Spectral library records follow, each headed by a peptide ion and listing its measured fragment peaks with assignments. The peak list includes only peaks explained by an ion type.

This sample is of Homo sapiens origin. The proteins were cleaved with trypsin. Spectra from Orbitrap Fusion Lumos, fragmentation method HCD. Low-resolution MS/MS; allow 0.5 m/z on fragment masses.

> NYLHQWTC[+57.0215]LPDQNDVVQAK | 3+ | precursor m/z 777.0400
159.1 | 99 <immonium W> / 218.2 | 157 <y2> / 278.0 | 97 <b2> / 328.1 | 111 <y3-H2O> / 346.2 | 200 <y3>
445.2 | 270 <y4> / 528.2 | 126 <b4> / 544.3 | 202 <y5> / 552.2 | 115 <b8²⁺> / 557.5 | 620 <y10²⁺>
614.3 | 111 <y11²⁺> / 656.3 | 229 <b5> / 659.3 | 121 <y6> / 773.3 | 166 <y7> / 842.3 | 217 <b6>
884.4 | 151 <y8-NH3 or b14-H2O²⁺> / 901.4 | 208 <y8> / 902.4 | 137 <y8 iso1> / 925.4 | 202 <b7-H2O> / 926.4 | 208 <b7-NH3>
943.4 | 143 <b7> / 1016.4 | 242 <y9> / 1085.4 | 98 <b8-H2O> / 1086.4 | 154 <b8-NH3> / 1087.4 | 130 <b8-NH3 iso1>
1103.4 | 212 <b8> / 1113.5 | 999 <y10> / 1216.5 | 158 <b9>
Estimated confidence: very strong